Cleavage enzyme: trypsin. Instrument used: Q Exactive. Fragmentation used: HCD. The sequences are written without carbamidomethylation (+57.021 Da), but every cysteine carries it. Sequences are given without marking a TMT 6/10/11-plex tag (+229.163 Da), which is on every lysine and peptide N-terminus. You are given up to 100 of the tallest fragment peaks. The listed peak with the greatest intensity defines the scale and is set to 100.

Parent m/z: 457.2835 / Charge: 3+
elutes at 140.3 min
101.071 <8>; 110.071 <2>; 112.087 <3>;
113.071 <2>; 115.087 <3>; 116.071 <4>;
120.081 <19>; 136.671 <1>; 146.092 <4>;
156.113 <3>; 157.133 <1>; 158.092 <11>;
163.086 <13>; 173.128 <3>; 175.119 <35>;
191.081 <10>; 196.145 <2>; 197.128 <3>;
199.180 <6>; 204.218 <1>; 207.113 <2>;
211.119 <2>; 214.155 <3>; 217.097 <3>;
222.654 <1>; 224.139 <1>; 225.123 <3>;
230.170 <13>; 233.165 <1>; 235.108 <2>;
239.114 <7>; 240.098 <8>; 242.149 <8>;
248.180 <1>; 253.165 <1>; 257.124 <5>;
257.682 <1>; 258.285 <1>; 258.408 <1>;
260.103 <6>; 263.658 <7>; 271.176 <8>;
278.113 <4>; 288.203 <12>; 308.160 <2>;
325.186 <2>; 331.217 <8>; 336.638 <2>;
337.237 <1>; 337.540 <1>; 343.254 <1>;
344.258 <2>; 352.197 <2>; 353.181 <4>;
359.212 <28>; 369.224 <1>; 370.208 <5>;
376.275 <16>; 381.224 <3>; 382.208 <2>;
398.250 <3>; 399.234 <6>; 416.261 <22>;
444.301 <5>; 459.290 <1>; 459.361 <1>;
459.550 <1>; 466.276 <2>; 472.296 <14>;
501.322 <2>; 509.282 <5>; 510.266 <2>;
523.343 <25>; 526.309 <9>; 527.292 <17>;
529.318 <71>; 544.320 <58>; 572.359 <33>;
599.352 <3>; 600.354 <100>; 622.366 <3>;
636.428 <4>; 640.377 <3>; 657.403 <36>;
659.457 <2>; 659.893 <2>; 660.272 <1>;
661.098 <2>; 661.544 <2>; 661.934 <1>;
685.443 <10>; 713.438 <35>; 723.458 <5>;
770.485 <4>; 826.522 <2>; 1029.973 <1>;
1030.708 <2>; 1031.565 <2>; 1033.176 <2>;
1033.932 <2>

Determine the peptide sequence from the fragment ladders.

The precursor, m/z 457.2835 with charge state 3+, has neutral mass 1368.829 Da.

y series (read from the C-terminus; start 19.018, water plus a proton):
y1 175.119: +156.101 = R
y2 288.203: +113.084 = L/I
y3 416.261: +128.058 = Q
y4 544.320: +128.059 = Q
y5 657.403: +113.083 = L/I
y6 770.485: +113.082 = L/I
Final y -> MH+: 599.35 = residues not identified by this step

The b-ion series, read from the N-terminus, with a start of 1.007 (one proton):
b1 359.212: +358.205 = E with the terminal +229.16
b2 472.296: +113.084 = L/I
b3 529.318: +57.022 = G
b4 600.354: +71.036 = A
b5 713.438: +113.084 = L/I
b6 826.522: +113.084 = L/I

This spectrum was matched to EIGALLQQLR, which has a computed mass of 1368.829 Da. These steps cannot tell L from I.

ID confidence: 99%
Ions assigned: 175.119 [y1 +R], 288.203 [y2 +L], 416.261 [y3 +Q], 544.320 [y4 +Q], 657.403 [y5 +L], 770.485 [y6 +L], 359.212 [b1 +E], 472.296 [b2 +I], 529.318 [b3 +G], 600.354 [b4 +A], 713.438 [b5 +L], 826.522 [b6 +L], 158.092 [y1-17], 271.176 [y2-17], 398.250 [y3-18], 399.234 [y3-17], 526.309 [y4-18], 527.292 [y4-17], 640.377 [y5-17], 331.217 [a1], 444.301 [a2], 501.322 [a3], 572.359 [a4], 685.443 [a5], 214.155 [int(LQ-28)], 242.149 [int(LQ)], 257.124 [int(QQ)], 370.208 [int(LQQ)], 101.071 [imm. Q], 112.087 [imm. R-17], 230.170 [tag ion]